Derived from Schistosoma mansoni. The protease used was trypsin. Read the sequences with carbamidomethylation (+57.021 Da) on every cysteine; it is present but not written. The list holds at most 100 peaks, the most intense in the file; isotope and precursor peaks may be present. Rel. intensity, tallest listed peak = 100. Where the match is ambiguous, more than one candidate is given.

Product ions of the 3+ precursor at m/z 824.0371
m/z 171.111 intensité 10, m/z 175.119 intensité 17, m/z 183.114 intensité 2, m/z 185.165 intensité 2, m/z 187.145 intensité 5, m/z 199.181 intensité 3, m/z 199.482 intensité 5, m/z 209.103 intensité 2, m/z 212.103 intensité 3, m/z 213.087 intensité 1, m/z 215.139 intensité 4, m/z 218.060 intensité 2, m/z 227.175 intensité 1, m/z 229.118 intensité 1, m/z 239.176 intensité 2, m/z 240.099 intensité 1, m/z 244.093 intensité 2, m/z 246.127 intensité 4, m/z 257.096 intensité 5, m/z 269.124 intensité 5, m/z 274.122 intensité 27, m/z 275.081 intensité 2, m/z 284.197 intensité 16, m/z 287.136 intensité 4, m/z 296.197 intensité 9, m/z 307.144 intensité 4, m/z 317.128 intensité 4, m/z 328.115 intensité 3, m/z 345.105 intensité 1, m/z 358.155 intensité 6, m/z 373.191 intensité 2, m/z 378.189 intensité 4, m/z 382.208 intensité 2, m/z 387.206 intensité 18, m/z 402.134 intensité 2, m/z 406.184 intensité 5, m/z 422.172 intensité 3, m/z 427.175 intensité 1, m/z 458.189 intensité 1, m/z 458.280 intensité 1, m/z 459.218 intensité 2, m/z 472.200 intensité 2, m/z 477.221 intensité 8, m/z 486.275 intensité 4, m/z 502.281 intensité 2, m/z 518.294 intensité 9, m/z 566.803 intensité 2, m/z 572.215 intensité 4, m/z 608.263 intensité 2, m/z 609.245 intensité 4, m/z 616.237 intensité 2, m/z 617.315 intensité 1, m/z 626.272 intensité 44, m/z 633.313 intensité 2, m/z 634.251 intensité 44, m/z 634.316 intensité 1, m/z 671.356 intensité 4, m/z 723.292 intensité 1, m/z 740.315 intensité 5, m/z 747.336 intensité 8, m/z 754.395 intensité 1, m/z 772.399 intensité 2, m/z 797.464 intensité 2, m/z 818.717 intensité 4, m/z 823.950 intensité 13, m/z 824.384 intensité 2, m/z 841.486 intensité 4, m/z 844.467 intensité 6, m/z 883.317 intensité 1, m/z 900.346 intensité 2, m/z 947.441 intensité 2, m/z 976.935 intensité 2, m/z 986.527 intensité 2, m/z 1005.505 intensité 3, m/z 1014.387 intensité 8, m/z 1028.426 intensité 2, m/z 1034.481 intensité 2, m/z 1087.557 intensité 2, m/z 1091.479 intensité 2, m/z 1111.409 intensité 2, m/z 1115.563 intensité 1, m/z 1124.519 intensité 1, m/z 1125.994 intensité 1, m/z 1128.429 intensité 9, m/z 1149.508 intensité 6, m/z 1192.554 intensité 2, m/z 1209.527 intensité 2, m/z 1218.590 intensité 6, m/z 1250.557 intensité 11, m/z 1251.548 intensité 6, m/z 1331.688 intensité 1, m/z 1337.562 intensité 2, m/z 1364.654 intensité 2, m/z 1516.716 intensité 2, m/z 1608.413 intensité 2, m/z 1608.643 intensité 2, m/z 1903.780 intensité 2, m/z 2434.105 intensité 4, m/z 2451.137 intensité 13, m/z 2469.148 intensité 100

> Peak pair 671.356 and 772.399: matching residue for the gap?
Here the gap is 101.043, a match for threonine (T) with its residue mass of 101.048.

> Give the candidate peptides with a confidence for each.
{"LCLVGQTIDDNLNNCNPGNHAM": "99%"}

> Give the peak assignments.
626.272: y6, 274.122: b2, 387.206: b3, 1128.429: y10, 1014.387: y9, 477.221: PGNHA internal, 358.155: y3, 740.315: y7, 269.124: NPG internal, 406.184: PGNH internal, 287.136: GQT internal, 486.275: b4, 671.356: b6, 246.127: a2, 609.245: y6-NH3, 900.346: y8, 772.399: b7, 1111.409: y10-NH3, 373.191: CLV internal, 472.200: y4, 723.292: y7-NH3, 458.280: a4, 883.317: y8-NH3, 458.189: IDDN internal, 345.105: DDN internal, 754.395: b7-H2O

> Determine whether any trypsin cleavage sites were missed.
None present.

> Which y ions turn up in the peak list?
y3, y4, y6, y7, y8, y9 and y10.

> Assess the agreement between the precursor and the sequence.
The error is +2.4 ppm relative to the theoretical m/z of 824.0351.

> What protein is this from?
Putative profilin splice variant 4 (PFN1, G4VTE3), residues 95 to 116.